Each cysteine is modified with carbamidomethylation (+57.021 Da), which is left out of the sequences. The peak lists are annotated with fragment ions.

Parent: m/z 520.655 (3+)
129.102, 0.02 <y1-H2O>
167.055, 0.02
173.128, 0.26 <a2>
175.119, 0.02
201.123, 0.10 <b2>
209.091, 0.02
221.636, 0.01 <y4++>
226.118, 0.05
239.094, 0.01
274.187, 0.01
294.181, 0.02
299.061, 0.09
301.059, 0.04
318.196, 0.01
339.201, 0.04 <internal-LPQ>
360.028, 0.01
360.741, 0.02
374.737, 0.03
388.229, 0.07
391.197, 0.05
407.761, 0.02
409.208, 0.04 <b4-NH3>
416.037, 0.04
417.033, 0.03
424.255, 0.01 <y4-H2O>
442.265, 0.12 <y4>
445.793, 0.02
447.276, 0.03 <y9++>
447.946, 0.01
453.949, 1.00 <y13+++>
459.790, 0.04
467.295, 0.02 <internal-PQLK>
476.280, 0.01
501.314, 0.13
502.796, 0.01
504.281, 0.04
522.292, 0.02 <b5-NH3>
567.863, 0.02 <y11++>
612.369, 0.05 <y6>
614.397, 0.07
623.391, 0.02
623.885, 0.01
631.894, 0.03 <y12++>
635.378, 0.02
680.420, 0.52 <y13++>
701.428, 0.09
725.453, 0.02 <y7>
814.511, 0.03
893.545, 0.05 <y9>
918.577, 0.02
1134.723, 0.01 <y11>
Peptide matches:
1. SLPQLKPALGLPPTK: 99%
Formula: C73H126N18O19
Share of listed intensity explained: 69%
Bonds covered: 7 of 14
Protein: Amelotin (AMTN, Q6UX39)
Organism: Homo sapiens
Observed mass: 1558.943 Da

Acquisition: The analysed material came from Homo sapiens. Proteins were digested with trypsin. Fragmentation was carried out by HCD.